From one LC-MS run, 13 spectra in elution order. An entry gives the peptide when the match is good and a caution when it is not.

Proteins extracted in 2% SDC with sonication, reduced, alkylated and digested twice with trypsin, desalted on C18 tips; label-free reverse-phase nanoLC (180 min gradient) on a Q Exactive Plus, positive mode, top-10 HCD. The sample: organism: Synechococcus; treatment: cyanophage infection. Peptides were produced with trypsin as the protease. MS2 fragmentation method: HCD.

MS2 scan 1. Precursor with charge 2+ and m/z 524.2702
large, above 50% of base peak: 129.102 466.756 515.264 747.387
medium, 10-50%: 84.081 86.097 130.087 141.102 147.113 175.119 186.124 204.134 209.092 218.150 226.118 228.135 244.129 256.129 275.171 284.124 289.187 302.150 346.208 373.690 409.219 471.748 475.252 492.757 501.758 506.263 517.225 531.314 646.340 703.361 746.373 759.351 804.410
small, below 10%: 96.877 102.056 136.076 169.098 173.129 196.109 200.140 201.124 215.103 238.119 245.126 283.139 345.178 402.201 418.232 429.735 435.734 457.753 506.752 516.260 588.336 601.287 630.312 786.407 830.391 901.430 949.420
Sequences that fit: {"DKTD[Carbamidomethyl]IEAAK": "moderate"}
Precursor neutral mass: 1046.526 Da
Fragment annotation:
y1: 147.113
y2: 218.150
y3: 289.187
y4: 418.232
y5: 531.314
y6: 703.361
y7: 804.410
y8++: 466.756
b2: 244.129
b3: 345.178
b4: 517.225
b5: 630.312
b6: 759.351
b7: 830.391
b8: 901.430
y1-H2O: 129.102
y1-NH3: 130.087
y2-H2O: 200.140
y2-NH3: 201.124
y7-H2O: 786.407
y8-H2O++: 457.753
b2-H2O: 226.118
prec-H2O++: 515.264
int. KTD[Carbamidomethyl]: 402.201
imm. K-NH3: 84.081
imm. L/I: 86.097
imm. E: 102.056

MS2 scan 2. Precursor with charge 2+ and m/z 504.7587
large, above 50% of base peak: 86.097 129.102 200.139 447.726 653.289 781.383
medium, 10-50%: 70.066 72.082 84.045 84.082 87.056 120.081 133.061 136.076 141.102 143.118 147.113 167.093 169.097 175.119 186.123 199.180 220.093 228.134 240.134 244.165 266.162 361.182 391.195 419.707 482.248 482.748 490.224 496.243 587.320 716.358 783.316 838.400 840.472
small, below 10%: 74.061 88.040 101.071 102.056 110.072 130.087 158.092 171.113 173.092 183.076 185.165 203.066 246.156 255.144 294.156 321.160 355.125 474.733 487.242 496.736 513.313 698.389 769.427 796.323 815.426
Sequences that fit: {"[Carbamidomethyl]-GIKYEGER": "moderate"}
Precursor neutral mass: 1007.503 Da
Fragment annotation:
y1: 175.119
y3: 361.182
y4: 490.224
y5: 653.289
y6: 781.383
y6++: 391.195
b2: 228.134
y1-NH3: 158.092
a1: 87.056
a2: 200.139
prec-NH3++: 496.243
imm. E-H2O: 84.045
imm. K-NH3: 84.082
imm. L/I: 86.097
imm. E: 102.056
imm. Y: 136.076

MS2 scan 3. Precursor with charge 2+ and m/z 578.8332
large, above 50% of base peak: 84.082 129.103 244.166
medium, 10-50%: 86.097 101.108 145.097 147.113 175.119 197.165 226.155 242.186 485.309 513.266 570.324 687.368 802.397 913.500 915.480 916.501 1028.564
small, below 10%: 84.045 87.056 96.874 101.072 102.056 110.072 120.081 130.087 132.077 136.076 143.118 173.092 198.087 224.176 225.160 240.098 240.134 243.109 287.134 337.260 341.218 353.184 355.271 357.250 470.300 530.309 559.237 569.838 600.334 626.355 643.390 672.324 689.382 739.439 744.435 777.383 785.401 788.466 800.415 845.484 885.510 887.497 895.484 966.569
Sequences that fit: {"KLLDSN[Deamidated]GALPK": "very strong"}
Share of listed intensity explained: 69%; Cleavages seen: 9 of 10; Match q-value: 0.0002; Precursor neutral mass: 1155.652 Da
Fragment annotation:
y1: 147.113
y2: 244.166
y3: 357.250
y5: 485.309
y6: 600.334
y7: 687.368
y8: 802.397
y9: 915.480
y10: 1028.564
b2: 242.186
b3: 355.271
b4: 470.300
b8: 800.415
b9: 913.500
y1-H2O: 129.103
y1-NH3: 130.087
y2-H2O: 226.155
b2-H2O: 224.176
b2-NH3: 225.160
b3-H2O: 337.260
b9-H2O: 895.484
a1: 101.108
a9: 885.510
prec-NH3++: 570.324
imm. K-NH3: 84.082
imm. L/I: 86.097

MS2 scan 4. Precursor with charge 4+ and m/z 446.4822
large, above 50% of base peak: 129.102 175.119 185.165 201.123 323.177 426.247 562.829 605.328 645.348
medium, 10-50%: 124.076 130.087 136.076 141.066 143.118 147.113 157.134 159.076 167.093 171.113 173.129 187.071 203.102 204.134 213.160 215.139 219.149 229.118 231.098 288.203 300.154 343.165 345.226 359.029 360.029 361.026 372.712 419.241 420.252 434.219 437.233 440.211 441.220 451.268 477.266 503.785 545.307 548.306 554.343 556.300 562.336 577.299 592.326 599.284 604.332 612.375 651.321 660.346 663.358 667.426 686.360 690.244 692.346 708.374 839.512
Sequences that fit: {"ADLVTEM[Oxidation]TLVHHPFR selected as M+1": "strong"}
Share of listed intensity explained: 15%; Cleavages seen: 8 of 14; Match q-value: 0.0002; Precursor neutral mass: 1781.900 Da (M+1 peak)
Fragment annotation:
y1: 175.119
y3: 419.241
y4: 556.300
y8++: 503.785
y9++: 577.299
y11++: 692.346
b2: 187.071
b3: 300.154
y11-CH4SO++: 660.346
a2: 159.076

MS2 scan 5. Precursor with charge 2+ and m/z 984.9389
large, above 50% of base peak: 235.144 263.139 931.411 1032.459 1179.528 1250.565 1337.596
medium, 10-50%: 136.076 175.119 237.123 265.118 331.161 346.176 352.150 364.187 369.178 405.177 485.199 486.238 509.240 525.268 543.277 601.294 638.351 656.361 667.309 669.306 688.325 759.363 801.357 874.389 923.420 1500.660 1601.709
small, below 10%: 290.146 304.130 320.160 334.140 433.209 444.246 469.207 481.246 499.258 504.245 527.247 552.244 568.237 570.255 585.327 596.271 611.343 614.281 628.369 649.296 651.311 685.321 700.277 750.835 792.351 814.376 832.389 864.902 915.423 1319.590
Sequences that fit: {"YVTYSAFTGD[Carbamidomethyl]ASVMEDR": "weak", "YVTYSAFTGDASVM[Carbamidomethyl]EDR": "very weak"}
The site of the modification is ambiguous.
Precursor neutral mass: 1967.863 Da
Fragment annotation, assuming the first:
y1: 175.119
y2: 290.146
y5: 649.296
b2: 263.139
b3: 364.187
b4: 527.247
b5: 614.281
b6: 685.321
b7: 832.389
b3-H2O: 346.176
b4-H2O: 509.240
b5-H2O: 596.271
b6-H2O: 667.309
b7-H2O: 814.376
b8-H2O: 915.423
a2: 235.144
a4: 499.258
int. AFT: 320.160
int. TYS-H2O: 334.140
int. TYS: 352.150
int. YSAF: 469.207
imm. Y: 136.076

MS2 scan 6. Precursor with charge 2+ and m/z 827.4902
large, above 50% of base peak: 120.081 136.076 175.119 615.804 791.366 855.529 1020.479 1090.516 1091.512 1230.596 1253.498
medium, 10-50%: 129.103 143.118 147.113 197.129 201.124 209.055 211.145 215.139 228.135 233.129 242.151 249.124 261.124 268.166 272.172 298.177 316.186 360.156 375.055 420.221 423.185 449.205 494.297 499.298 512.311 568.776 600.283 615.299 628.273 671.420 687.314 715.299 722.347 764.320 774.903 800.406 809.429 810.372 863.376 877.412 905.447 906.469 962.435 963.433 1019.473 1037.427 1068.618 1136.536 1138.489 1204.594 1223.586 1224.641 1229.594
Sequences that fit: {"LTVQENLALAVTRPK selected as M+1": "weak"}
Precursor neutral mass: 1652.966 Da (M+1 peak)
Fragment annotation:
y1: 147.113
y6: 671.420
y8: 855.529
b2: 215.139
y1-H2O: 129.103
b2-H2O: 197.129

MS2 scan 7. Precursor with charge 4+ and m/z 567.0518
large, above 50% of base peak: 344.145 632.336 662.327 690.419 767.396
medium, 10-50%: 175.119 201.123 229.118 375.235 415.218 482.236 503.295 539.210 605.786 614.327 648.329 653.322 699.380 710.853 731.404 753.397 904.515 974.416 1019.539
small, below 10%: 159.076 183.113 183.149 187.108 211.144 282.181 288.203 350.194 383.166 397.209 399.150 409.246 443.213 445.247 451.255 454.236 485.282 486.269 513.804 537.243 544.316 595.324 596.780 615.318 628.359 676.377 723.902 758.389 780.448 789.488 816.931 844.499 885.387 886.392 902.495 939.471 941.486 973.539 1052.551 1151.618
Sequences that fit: {"ASSHVLC[Carbamidomethyl]DRPSLPLVEQSLR selected as M+1": "very strong"}
Share of listed intensity explained: 55%; Cleavages seen: 13 of 19; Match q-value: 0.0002; Precursor neutral mass: 2264.178 Da (M+1 peak)
Fragment annotation:
y1: 175.119
y2: 288.203
y3: 375.235
y4: 503.295
y5: 632.336
y6: 731.404
b2: 159.076
b4: 383.166
b5: 482.236
b6: 595.324
b11++: 605.786
b12++: 662.327
b13++: 710.853
b14++: 767.396
b15++: 816.931
y4-H2O: 485.282
y4-NH3: 486.269
y5-H2O: 614.327
b11-H2O++: 596.780
b12-H2O++: 653.322
b14-H2O++: 758.389
int. SL-H2O: 183.113
int. LP-CO: 183.149
int. SL: 201.123
int. LP: 211.144
int. VE: 229.118

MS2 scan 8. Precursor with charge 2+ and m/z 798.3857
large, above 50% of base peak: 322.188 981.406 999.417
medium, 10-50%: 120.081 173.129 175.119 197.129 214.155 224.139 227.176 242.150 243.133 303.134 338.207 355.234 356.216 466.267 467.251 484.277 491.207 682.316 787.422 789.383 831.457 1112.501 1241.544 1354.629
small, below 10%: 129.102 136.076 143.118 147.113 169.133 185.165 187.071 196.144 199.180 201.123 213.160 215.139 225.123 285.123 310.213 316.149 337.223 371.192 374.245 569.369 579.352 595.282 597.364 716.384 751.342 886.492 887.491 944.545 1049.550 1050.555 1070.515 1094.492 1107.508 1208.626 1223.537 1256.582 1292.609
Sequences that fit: {"QLLEIW[Oxidation]DSSADFR": "moderate"}
Precursor neutral mass: 1594.757 Da
Fragment annotation:
y1: 175.119
y2: 322.188
y5: 595.282
y6: 682.316
y8: 999.417
y9: 1112.501
y10: 1241.544
y11: 1354.629
b2: 242.150
b3: 355.234
b4: 484.277
b5: 597.364
y8-H2O: 981.406
y8-H2O++: 491.207
y9-H2O: 1094.492
y10-H2O: 1223.537
b2-H2O: 224.139
b2-NH3: 225.123
b3-H2O: 337.223
b3-NH3: 338.207
b4-H2O: 466.267
b4-NH3: 467.251
b5-H2O: 579.352
b9-H2O: 1070.515
b11-H2O: 1256.582
a2: 214.155
a5: 569.369
prec-H2O++: 789.383
int. AD: 187.071
int. LL-CO: 199.180
int. LE-CO: 215.139
int. LL: 227.176
int. LE: 243.133
int. LLE: 356.216
imm. F: 120.081

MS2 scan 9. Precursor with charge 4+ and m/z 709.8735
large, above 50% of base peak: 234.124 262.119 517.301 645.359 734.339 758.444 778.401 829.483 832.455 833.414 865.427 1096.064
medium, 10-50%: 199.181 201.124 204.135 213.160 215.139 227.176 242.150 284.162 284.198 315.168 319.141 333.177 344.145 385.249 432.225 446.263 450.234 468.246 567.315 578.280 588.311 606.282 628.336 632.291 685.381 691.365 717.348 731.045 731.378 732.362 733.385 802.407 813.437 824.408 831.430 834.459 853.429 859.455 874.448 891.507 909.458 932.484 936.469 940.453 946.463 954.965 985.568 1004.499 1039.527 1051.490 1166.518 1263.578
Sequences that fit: {"NFGLLTPIEQHHAETYGVALQALQ[Deamidated]GK": "very strong"}
Share of listed intensity explained: 45%; Cleavages seen: 13 of 25; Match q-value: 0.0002; Precursor neutral mass: 2835.465 Da
Fragment annotation:
y2: 204.135
y3: 333.177
y4: 446.263
y5: 517.301
y6: 645.359
y7: 758.444
y8: 829.483
y10: 985.568
y20++: 1096.064
y20+++: 731.045
b2: 262.119
b3: 319.141
b4: 432.225
b17++: 954.965
b18++: 1004.499
b20+++: 731.378
y3-H2O: 315.168
y16-H2O++: 853.429
b17-NH3++: 946.463
a2: 234.124
int. LL-CO: 199.181
int. LT: 215.139
int. LL: 227.176
int. LQ: 242.150
int. GLL: 284.198
int. PIEQ: 468.246

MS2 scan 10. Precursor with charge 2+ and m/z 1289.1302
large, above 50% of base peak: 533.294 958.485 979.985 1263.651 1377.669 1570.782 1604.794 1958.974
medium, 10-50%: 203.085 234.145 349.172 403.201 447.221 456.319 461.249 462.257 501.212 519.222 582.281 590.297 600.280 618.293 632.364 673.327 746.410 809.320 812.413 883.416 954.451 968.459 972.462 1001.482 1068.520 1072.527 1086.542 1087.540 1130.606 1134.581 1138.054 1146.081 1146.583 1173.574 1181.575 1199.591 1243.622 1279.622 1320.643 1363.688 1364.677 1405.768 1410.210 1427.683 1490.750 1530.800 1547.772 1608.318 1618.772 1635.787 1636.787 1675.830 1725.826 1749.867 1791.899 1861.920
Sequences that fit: {"MAVTGGTPWAGGLGFTNPDNVALDSK selected as M+1": "very strong"}
Share of listed intensity explained: 61%; Cleavages seen: 20 of 25; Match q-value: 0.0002; Precursor neutral mass: 2576.246 Da (M+1 peak)
Fragment annotation:
y2: 234.145
y3: 349.172
y4: 462.257
y5: 533.294
y6: 632.364
y7: 746.410
y9: 958.485
y10: 1072.527
y11: 1173.574
y12: 1320.643
y13: 1377.669
y14: 1490.750
y15: 1547.772
y16: 1604.794
y17: 1675.830
y18: 1861.920
y19: 1958.974
y19++: 979.985
y22++: 1087.540
y23++: 1138.054
b2: 203.085
b4: 403.201
b7: 618.293
b10: 972.462
b13: 1199.591
b17: 1618.772
b7-H2O: 600.280
b9-H2O: 883.416
b10-H2O: 954.451
b13-H2O: 1181.575
a7: 590.297
prec-H2O++: 1279.622

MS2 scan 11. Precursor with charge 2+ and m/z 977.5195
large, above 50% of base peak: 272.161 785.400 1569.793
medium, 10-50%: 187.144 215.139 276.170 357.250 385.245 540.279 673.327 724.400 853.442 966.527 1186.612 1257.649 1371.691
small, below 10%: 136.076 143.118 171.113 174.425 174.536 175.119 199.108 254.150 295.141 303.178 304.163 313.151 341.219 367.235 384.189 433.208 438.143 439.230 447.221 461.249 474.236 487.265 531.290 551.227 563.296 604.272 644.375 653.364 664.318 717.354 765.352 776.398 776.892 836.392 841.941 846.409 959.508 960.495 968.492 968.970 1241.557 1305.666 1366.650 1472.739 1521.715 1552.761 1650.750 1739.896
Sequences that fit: unassigned
Precursor neutral mass: 1953.024 Da

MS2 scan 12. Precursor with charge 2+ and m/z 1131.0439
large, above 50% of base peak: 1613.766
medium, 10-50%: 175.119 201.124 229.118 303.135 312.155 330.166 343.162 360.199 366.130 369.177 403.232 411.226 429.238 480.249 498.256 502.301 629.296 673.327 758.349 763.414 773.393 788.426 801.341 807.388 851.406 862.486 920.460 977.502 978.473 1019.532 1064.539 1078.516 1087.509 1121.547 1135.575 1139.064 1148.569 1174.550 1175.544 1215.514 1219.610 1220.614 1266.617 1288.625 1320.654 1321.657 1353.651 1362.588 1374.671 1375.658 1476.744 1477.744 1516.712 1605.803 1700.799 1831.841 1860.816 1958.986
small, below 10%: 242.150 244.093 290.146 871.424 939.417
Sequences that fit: {"VETVMSPYSMASDVNFVLDR selected as M+1": "very strong"}
Share of listed intensity explained: 46%; Cleavages seen: 17 of 19; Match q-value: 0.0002; Precursor neutral mass: 2260.073 Da (M+1 peak)
Fragment annotation:
y1: 175.119
y2: 290.146
y3: 403.232
y4: 502.301
y6: 763.414
y7: 862.486
y8: 977.502
y9: 1064.539
y10: 1135.575
y11: 1266.617
y12: 1353.651
y13: 1516.712
y14: 1613.766
y14++: 807.388
y15: 1700.799
y16: 1831.841
b2: 229.118
b3: 330.166
b4: 429.238
b3-H2O: 312.155
b4-H2O: 411.226
b6-H2O: 629.296
a2: 201.124

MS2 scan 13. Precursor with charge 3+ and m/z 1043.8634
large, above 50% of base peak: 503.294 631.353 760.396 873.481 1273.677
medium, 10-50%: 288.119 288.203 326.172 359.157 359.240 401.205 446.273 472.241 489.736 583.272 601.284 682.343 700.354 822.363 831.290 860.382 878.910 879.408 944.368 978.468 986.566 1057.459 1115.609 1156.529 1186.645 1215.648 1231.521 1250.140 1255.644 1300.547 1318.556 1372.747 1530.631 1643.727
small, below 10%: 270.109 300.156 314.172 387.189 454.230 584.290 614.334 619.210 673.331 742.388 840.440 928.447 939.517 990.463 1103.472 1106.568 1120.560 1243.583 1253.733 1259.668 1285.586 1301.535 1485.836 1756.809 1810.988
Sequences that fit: {"ASEALEVC[Carbamidomethyl]QDQSPDLLVSAEILEQGSALR selected as M+1": "strong"}
Share of listed intensity explained: 79%; Cleavages seen: 23 of 28; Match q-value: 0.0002; Precursor neutral mass: 3128.568 Da (M+1 peak)
Fragment annotation:
y2: 288.203
y3: 359.240
y4: 446.273
y5: 503.294
y6: 631.353
y7: 760.396
y8: 873.481
y9: 986.566
y10: 1115.609
y11: 1186.645
y12: 1273.677
y13: 1372.747
y14: 1485.836
y17: 1810.988
b3: 288.119
b4: 359.157
b5: 472.241
b6: 601.284
b7: 700.354
b8: 860.382
b10: 1103.472
b11: 1231.521
b12: 1318.556
b14: 1530.631
b15: 1643.727
b16: 1756.809
y7-H2O: 742.388
b3-H2O: 270.109
b5-H2O: 454.230
b6-H2O: 583.272
b7-H2O: 682.343
b12-H2O: 1300.547
b12-NH3: 1301.535
int. EAL: 314.172
int. PDL: 326.172
int. VSAE: 387.189
int. SEAL: 401.205